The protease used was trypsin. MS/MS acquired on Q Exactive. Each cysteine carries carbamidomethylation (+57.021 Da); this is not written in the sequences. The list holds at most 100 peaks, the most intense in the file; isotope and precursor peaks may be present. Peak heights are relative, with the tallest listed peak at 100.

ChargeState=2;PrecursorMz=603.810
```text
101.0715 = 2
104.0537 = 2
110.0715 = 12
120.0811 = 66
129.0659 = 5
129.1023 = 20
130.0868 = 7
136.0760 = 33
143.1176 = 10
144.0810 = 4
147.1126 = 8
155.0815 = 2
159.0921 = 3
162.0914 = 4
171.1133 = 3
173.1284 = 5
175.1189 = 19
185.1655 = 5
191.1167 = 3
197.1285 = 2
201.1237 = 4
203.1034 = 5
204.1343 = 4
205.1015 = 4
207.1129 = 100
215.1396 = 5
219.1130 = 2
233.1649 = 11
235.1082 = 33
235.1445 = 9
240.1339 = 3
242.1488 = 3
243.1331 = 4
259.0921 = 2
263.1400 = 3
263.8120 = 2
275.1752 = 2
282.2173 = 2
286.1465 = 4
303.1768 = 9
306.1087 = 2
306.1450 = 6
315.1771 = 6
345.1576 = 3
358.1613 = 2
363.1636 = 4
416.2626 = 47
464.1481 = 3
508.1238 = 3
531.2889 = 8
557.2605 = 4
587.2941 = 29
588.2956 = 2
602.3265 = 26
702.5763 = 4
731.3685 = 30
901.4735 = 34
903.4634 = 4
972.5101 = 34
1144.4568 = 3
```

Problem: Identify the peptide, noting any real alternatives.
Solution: SFAGLEADIGAR, probability 0.99

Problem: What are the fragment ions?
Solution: y(1) 175.1189, y(3) 303.1768, y(4) 416.2626, y(5) 531.2889, y(7) 731.3685, y(9) 901.4735, y(10) 972.5101, b(2) 235.1082, b(3) 306.1450, b(4) 363.1636, b(4)-18 345.1576, a(2) 207.1129, int. AG-28 101.0715, int. AG 129.0659, int. GL-28 143.1176, int. GL 171.1133, int. FA-28 191.1167, int. LE-28 215.1396, int. FA 219.1130, int. AGL 242.1488, int. LE 243.1331, immonium F 120.0811

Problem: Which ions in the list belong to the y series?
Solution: y1, y3, y4, y5, y7, y9 and y10.